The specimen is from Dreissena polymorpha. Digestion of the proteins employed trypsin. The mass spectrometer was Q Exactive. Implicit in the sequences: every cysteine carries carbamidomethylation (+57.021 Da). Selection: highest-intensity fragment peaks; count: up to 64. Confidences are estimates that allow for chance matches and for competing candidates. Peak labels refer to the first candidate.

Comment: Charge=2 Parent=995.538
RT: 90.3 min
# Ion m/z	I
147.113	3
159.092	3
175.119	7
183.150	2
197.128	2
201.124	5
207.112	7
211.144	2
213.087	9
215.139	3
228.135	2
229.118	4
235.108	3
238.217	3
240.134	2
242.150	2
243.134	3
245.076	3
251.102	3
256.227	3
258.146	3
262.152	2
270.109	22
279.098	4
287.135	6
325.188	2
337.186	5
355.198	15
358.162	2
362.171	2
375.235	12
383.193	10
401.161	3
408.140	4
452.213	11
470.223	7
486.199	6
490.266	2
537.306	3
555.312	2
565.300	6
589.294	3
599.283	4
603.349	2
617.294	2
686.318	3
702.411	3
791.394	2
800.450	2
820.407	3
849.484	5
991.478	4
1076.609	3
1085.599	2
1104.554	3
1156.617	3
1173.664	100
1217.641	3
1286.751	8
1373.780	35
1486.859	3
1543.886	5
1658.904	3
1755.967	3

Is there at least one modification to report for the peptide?
No, none.

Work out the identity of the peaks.
175.12,y1+ +R
262.15,y2+ +S
375.24,y3+ +L
490.27,y4+ +D
603.35,y5+ +L
702.41,y6+ +V
849.48,y7+ +F
1076.61,y9+ +NL
1173.66,y10+ +P
1286.75,y11+ +I
1373.78,y12+ +S
1486.86,y13+ +I
1543.89,y14+ +G
1658.90,y15+ +D
1755.97,y16+ +P
235.11,b2+ +SF
617.29,b6+
486.20,b5-H2O+
599.28,b6-H2O+
686.32,b7-H2O+
207.11,a2+
183.15,internal IP-CO
201.12,internal IS
211.14,internal IP
213.09,internal PD
228.14,internal NL
229.12,internal LD
240.13,internal GIS-H2O
258.15,internal GIS
270.11,internal PDG
325.19,internal IPN
383.19,internal PDGI
470.22,internal PDGIS

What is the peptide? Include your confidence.
SFPDGISIPNLFVLDLSR (confidence 0.99)

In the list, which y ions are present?
y1, y2, y3, y4, y5, y6, y7, y9, y10, y11, y12, y13, y14, y15 and y16.

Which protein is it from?
Uncharacterized protein (DPMN_001921, A0A9D4RQR9), residues 143 to 160.

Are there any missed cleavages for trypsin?
No, none.

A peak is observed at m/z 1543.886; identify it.
m/z: 1543.886 | Ion: y14+ | Description: the last 14 residues (GISIPNLFVLDLSR), charge 1+